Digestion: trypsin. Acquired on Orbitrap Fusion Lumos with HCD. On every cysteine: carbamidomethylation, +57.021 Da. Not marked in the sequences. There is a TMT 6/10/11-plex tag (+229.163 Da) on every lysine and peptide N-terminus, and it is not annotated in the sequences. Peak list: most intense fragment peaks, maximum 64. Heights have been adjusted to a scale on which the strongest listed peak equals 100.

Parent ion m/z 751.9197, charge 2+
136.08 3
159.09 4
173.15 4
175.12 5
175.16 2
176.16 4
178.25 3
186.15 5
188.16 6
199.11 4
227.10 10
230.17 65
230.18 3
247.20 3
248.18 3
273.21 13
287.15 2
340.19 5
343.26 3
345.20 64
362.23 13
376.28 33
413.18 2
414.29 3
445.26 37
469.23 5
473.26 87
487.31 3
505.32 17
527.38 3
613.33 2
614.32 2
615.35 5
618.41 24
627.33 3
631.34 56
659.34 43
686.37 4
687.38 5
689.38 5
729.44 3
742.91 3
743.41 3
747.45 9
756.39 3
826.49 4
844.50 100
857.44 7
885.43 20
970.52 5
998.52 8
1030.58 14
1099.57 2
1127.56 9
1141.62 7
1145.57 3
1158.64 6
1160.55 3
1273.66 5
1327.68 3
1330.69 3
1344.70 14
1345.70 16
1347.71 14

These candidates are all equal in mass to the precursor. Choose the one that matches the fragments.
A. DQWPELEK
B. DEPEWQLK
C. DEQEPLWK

A (DQWPELEK).

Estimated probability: 0.99
Assigned peaks:
| m/z | ion |
|---|---|
| 376.28 | y1 |
| 505.32 | y2 |
| 618.41 | y3 |
| 747.45 | y4 |
| 844.50 | y5 |
| 1030.58 | y6 |
| 1158.64 | y7 |
| 345.20 | b1 |
| 473.26 | b2 |
| 659.34 | b3 |
| 756.39 | b4 |
| 885.43 | b5 |
| 998.52 | b6 |
| 1127.56 | b7 |
| 487.31 | y2-H2O |
| 729.44 | y4-H2O |
| 826.49 | y5-H2O |
| 1141.62 | y7-NH3 |
| 445.26 | a2 |
| 631.34 | a3 |
| 857.44 | a5 |
| 970.52 | a6 |
| 1099.57 | a7 |
| 742.91 | p-H2O++ |
| 743.41 | p-NH3++ |
| 199.11 | internal PE-CO |
| 227.10 | internal PE |
| 340.19 | internal PEL |
| 413.18 | internal WPE |
| 469.23 | internal PELE |
| 159.09 | W immonium |
| 230.17 | intact tag |